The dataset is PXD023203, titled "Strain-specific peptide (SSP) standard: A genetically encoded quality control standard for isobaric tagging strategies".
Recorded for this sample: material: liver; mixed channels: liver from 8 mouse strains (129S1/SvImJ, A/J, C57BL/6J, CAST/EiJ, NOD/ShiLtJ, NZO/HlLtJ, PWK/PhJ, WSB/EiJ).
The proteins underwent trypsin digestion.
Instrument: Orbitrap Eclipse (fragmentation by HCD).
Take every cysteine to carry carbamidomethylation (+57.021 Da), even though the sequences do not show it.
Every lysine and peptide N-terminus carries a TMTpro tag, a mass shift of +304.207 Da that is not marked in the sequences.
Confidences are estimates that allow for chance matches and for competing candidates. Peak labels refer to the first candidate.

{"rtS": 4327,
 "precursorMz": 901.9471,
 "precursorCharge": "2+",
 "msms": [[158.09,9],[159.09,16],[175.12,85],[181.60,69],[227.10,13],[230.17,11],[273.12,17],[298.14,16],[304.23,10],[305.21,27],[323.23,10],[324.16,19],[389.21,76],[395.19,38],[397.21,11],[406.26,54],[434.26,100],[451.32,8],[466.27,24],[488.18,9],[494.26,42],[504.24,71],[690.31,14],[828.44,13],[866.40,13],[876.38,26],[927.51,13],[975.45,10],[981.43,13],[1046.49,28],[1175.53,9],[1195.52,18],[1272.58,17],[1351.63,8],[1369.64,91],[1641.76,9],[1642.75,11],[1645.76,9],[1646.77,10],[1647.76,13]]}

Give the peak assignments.
158.09 y1-NH3; 159.09 imm(W); 175.12 y1; 227.10 internal PE; 273.12 y2-NH3; 298.14 internal PEA; 305.21 whole tag; 324.16 internal PPE; 389.21 y3; 395.19 internal PPEA; 397.21 internal PEAV; 406.26 a1; 434.26 b1; 488.18 internal WADD; 494.26 internal PPEAV; 504.24 y4; 690.31 y6; 828.44 b5; 876.38 y7; 927.51 b6; 975.45 y8; 1046.49 y9; 1175.53 y10; 1272.58 y11; 1351.63 y12-H2O; 1369.64 y12

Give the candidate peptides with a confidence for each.
EPPEAVWADDVDR - confident

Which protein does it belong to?
Pyruvate kinase PKLR (Pklr, P53657), residues 519 to 531.

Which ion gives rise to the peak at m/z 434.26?
That's b1 at m/z 434.26, in other words the first residue (E), charge 1+.

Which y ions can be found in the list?
y1, y3, y4, y6, y7, y8, y9, y10, y11 and y12.

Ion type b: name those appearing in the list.
b1, b5 and b6.